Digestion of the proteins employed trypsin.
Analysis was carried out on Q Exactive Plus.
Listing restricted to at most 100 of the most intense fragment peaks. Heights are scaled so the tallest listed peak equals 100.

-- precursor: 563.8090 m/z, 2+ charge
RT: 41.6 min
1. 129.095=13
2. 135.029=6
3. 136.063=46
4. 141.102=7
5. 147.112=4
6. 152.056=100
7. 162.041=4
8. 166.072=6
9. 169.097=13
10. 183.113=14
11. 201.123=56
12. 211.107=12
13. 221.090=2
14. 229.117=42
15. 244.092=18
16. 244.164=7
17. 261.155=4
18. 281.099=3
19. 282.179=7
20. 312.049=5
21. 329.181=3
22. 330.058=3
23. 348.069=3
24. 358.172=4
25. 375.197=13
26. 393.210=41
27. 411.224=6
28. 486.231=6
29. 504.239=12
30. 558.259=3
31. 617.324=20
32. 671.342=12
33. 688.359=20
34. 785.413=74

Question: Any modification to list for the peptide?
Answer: No modification to report.

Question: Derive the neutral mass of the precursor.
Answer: Multiplying (m/z − 1.00728) by 2 gives a neutral mass of 1125.603 Da.

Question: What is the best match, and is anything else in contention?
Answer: EVLPALENNK
Confidence: very high
Other candidates: nothing close

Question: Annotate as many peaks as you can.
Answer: int PA-CO 141.102; y1 147.112; int PA 169.097; a2 201.123; b2-H2O 211.107; b2 229.117; int EN 244.092; y2 261.155; int LPA 282.179; y3-NH3 358.172; y3 375.197; y7^2+ 393.210; int PALE 411.224; y4-H2O 486.231; y4 504.239; y5 617.324; y6 688.359; y7 785.413

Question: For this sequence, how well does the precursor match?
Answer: The deviation from the calculated m/z of 563.8088 is +0.4 ppm.

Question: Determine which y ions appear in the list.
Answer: y1, y2, y3, y4, y5, y6 and y7.